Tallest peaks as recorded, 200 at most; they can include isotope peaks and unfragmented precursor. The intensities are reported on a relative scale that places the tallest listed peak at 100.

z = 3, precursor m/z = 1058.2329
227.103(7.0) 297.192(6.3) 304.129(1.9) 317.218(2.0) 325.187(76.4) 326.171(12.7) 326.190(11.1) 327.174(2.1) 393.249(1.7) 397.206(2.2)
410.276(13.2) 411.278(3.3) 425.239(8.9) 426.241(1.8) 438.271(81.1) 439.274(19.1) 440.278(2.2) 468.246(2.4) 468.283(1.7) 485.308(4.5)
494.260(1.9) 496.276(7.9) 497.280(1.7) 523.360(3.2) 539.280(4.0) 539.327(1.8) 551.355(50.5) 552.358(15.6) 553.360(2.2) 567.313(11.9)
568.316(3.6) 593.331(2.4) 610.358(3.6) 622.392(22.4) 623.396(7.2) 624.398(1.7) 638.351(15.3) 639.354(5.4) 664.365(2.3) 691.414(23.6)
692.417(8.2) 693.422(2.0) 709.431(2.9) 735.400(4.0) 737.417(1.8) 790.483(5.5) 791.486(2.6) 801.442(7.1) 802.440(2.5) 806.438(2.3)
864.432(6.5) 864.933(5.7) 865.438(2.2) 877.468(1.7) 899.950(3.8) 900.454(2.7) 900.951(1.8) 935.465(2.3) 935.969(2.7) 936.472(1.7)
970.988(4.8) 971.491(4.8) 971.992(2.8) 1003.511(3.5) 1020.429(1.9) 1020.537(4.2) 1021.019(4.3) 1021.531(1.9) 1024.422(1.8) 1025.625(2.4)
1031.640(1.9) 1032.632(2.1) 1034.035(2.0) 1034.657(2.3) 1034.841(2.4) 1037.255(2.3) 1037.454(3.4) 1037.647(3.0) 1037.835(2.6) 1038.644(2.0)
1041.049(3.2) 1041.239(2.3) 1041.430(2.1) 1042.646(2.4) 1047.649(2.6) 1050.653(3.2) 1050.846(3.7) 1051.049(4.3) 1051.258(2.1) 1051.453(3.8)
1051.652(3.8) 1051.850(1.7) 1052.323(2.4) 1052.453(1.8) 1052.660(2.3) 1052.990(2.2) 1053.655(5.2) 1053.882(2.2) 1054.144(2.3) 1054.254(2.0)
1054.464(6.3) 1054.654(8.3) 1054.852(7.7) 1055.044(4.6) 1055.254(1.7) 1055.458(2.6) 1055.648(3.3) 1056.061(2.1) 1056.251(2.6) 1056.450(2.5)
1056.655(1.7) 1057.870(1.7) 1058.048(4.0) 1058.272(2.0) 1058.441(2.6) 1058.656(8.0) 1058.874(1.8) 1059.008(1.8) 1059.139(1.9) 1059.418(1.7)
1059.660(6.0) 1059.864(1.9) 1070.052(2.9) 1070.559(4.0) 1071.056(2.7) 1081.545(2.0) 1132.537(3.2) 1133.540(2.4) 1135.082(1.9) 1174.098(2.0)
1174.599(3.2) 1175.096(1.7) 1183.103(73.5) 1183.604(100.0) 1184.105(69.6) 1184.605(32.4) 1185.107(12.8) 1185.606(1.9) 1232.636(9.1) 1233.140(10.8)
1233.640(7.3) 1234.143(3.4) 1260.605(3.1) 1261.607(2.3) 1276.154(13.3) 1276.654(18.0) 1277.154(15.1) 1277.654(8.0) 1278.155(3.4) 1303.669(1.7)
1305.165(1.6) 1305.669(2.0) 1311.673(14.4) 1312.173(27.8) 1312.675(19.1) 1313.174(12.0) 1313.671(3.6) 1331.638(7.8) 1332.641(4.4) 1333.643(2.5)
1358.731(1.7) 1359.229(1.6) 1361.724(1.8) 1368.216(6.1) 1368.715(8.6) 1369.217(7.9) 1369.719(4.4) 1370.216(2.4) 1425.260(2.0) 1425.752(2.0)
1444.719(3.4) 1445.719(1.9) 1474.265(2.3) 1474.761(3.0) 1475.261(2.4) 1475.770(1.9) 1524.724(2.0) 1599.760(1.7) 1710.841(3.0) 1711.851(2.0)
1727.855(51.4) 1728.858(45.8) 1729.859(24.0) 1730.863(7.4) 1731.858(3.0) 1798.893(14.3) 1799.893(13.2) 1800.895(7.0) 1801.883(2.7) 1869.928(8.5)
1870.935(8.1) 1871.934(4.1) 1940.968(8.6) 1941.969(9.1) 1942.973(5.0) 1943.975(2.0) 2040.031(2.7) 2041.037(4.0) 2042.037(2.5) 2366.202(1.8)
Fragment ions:
internal-PE	227.103
a3+	297.192
y3+	317.218
b3+	325.187
internal-VPE	326.171
b3+ isotope	326.190
internal-VPE isotope	327.174
a4+	410.276
a4+ isotope	411.278
internal-VPEV	425.239
internal-VPEV isotope	426.241
b4+	438.271
b4+ isotope	439.274
b4+ 2nd isotope	440.278
y5-NH3+	468.283
y5+	485.308
internal-PEVVA	496.276
internal-PEVVA isotope	497.280
a5+	523.360
b5+	551.355
b5+ isotope	552.358
b5+ 2nd isotope	553.360
internal-PEVVAA	567.313
internal-PEVVAA isotope	568.316
b6+	622.392
b6+ isotope	623.396
b6+ 2nd isotope	624.398
b7-H2O+	691.414
b7-H2O+ isotope	692.417
b7-H2O+ 2nd isotope	693.422
b7+	709.431
b8-H2O+	790.483
b8-H2O+ isotope	791.486
y7+	801.442
y7+ isotope	802.440
y15++	864.432
y15++ isotope	864.933
y15++ 2nd isotope	865.438
y16++	899.950
y16++ isotope	900.454
y16++ 2nd isotope	900.951
y17++	935.465
y17++ isotope	935.969
y17++ 2nd isotope	936.472
y18++	970.988
y18++ isotope	971.491
y18++ 2nd isotope	971.992
y20++	1070.052
y20++ isotope	1070.559
y20++ 2nd isotope	1071.056
y10+	1132.537
y10+ isotope	1133.540
y22-H2O++	1174.098
y22-NH3++	1174.599
y22-NH3++ isotope	1175.096
y22++	1183.103
y22++ isotope	1183.604
y22++ 2nd isotope	1184.105
y22++ 3rd isotope	1184.605
y23++	1232.636
y23++ isotope	1233.140
y23++ 2nd isotope	1233.640
y23++ 3rd isotope	1234.143
y11+	1260.605
y11+ isotope	1261.607
y24++	1276.154
y24++ isotope	1276.654
y24++ 2nd isotope	1277.154
y24++ 3rd isotope	1277.654
y25++	1311.673
y25++ isotope	1312.173
y25++ 2nd isotope	1312.675
y25++ 3rd isotope	1313.174
y12+	1331.638
y12+ isotope	1332.641
y12+ 2nd isotope	1333.643
y26++	1368.216
y26++ isotope	1368.715
y26++ 2nd isotope	1369.217
y26++ 3rd isotope	1369.719
y13+	1444.719
y13+ isotope	1445.719
y15-NH3+	1710.841
y15-NH3+ isotope	1711.851
y15+	1727.855
y15+ isotope	1728.858
y15+ 2nd isotope	1729.859
y15+ 3rd isotope	1730.863
y16+	1798.893
y16+ isotope	1799.893
y16+ 2nd isotope	1800.895
y16+ 3rd isotope	1801.883
y17+	1869.928
y17+ isotope	1870.935
y17+ 2nd isotope	1871.934
y18+	1940.968
y18+ isotope	1941.969
y18+ 2nd isotope	1942.973
y18+ 3rd isotope	1943.975
y19+	2040.031
y19+ isotope	2041.037
y19+ 2nd isotope	2042.037
Leading candidate: (+26)-LGQLLASVPEVVAAAPWLAQESDRC(cam)PALGK 0.90
Mods: an acetaldehyde adduct on the N-terminus and carbamidomethylation on C25 | Precursor error: +0.6 ppm | Intensity explained: 81% | Cleavages seen: 19 of 29 | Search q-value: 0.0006 | Protein: UDP-N-acetylmuramoyl-L-alanyl-D-glutamate--2,6-diaminopimelate ligase (murE, Q55469) | Organism: Synechocystis sp. | Order taken from the database: L1-Q3, P9-E10, P16-W17, E21-D23, R24-C25, P26-A27, L28-K30

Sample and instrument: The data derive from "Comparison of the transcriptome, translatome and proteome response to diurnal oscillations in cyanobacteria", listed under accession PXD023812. Source species: Synechocystis sp. PCC 6803 substr. GT-I. Recorded for this sample: strain: PCC 6803 substrain GT-I; material: cells; medium: BG-11; setting: turbidostat photobioreactor, artificial day-night light regime, 7% CO2. Digestion enzyme: trypsin. The peptide ions were fragmented by HCD; the mass spectrometer was Q Exactive HF.